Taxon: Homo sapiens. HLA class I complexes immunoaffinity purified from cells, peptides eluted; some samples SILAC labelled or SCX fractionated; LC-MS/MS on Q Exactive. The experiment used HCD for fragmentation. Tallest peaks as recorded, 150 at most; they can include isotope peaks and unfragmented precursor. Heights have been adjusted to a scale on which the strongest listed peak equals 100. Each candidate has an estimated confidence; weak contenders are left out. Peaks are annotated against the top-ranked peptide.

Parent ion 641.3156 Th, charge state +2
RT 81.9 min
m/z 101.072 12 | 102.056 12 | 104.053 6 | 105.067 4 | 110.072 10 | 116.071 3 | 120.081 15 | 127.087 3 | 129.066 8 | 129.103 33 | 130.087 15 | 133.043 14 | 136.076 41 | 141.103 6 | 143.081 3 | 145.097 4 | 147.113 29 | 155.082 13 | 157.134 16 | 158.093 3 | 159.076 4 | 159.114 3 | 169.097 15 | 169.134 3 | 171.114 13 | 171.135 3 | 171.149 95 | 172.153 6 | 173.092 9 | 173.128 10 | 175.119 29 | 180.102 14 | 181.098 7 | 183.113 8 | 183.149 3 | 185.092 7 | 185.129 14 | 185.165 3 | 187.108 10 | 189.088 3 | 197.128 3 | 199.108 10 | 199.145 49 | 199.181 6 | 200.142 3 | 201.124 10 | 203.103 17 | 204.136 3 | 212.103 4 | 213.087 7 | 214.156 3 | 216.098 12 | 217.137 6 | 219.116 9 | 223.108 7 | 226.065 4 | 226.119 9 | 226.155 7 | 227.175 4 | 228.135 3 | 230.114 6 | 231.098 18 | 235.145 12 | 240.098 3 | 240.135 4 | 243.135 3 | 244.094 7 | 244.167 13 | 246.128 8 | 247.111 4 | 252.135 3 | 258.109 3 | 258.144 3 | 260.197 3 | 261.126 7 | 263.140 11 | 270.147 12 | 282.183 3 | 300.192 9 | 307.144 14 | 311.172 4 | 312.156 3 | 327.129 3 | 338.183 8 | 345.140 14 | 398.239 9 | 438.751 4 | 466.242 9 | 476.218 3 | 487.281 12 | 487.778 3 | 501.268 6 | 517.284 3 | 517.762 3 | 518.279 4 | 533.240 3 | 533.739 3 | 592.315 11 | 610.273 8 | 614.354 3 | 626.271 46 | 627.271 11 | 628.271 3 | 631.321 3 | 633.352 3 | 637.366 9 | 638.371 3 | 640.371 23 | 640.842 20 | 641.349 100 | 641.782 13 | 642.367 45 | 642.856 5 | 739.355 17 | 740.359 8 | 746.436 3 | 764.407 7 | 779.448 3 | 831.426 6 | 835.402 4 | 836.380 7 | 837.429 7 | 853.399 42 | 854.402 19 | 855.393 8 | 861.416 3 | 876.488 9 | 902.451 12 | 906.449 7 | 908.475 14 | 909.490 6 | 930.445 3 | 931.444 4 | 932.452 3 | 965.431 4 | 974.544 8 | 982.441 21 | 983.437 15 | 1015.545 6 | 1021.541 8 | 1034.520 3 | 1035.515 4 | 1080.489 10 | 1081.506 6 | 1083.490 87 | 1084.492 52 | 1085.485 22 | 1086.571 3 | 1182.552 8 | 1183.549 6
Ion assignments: [(101.072, "imm Q"), (133.043, "imm C(cam)"), (136.076, "imm Y"), (158.093, "y1-NH3"), (171.149, "a2"), (172.153, "a2 iso1"), (175.119, "y1"), (199.145, "b2"), (282.183, "b3-H2O"), (300.192, "b3"), (327.129, "internal-TQ[Deamidated]N-H2O"), (338.183, "y2"), (345.140, "internal-TQ[Deamidated]N"), (466.242, "y3"), (533.240, "y8-H2O(2+)"), (533.739, "y8-NH3(2+)"), (626.271, "y4"), (627.271, "y4 iso1"), (628.271, "y4 iso2"), (739.355, "y5"), (740.359, "y5 iso1"), (836.380, "y6-NH3"), (853.399, "y6"), (854.402, "y6 iso1"), (982.441, "y7"), (983.437, "y7 iso1"), (1083.490, "y8"), (1084.492, "y8 iso1"), (1182.552, "y9"), (1183.549, "y9 iso1")]
Plausible peptides:
  VVTQ[Deamidated]NIC[Carbamidomethyl]QYR (high)
Modifications: deamidation on Q4 and carbamidomethylation on C7; Formula: C54H88N16O18S; Mass error: -1.3 ppm; From protein: Cell cycle and apoptosis regulator protein 2 (CCAR2, Q8N163); Species: Homo sapiens